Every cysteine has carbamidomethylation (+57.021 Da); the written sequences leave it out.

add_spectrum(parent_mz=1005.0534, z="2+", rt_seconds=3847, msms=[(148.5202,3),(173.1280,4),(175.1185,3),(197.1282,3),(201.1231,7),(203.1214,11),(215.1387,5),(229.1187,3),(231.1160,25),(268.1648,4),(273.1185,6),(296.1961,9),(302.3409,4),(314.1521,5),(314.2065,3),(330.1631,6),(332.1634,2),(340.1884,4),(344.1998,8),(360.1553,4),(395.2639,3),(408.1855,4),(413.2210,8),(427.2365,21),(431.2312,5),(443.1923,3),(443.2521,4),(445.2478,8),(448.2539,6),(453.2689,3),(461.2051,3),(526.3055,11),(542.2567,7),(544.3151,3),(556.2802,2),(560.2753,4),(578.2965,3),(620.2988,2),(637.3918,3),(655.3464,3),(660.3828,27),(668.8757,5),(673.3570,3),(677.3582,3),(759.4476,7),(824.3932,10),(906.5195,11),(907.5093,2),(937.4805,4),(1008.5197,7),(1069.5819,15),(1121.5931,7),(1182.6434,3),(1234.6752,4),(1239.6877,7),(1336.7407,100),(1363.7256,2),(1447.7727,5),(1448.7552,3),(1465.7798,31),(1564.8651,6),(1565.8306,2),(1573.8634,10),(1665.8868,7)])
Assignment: MVITVEPGLYFVPGFLAR, confident
Mods: none; Molecular formula: C97H149N21O23S; Precursor mass error: +3.3 ppm; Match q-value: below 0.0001; Residues whose order the peaks leave open: M1-V2, G8-L9, P13-A17
Annotated peaks: 1336.7407 y(12), 1465.7798 y(13), 660.3828 y(6), 231.1160 b(2), 427.2365 b(4)-H2O, 1069.5819 y(9), 203.1214 a(2), 906.5195 y(8), 526.3055 b(5)-H2O, 296.1961 int VIT-H2O, 445.2478 b(4), 344.1998 b(3), 759.4476 y(7), 201.1231 int TV, 1239.6877 y(11), 1665.8868 y(15), 1564.8651 y(14), 330.1631 int TVE, 215.1387 int IT, 431.2312 int PGLY, 1447.7727 y(13)-H2O, 668.8757 y(12)++, 173.1280 int TV-CO, 443.2521 int ITVE, 268.1648 int PGL, 655.3464 b(6)-H2O, 175.1185 y(1), 1448.7552 y(13)-NH3, 229.1187 int VE, 578.2965 int PGLYF, 314.2065 int VIT, 197.1282 int VP, 544.3151 b(5), 673.3570 b(6)

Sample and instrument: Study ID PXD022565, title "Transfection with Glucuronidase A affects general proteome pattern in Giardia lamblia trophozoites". The material is from Giardia duodenalis assemblage B. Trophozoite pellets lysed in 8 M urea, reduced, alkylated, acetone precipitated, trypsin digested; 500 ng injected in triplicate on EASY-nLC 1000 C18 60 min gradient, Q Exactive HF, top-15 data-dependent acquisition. Sample conditions: strain: WBC6; material: trophozoites; genotype: wild type (untransfected); medium: modified TYI-S-33. Enzyme used for proteolysis: trypsin. MS/MS on Q Exactive HF, fragmentation by HCD.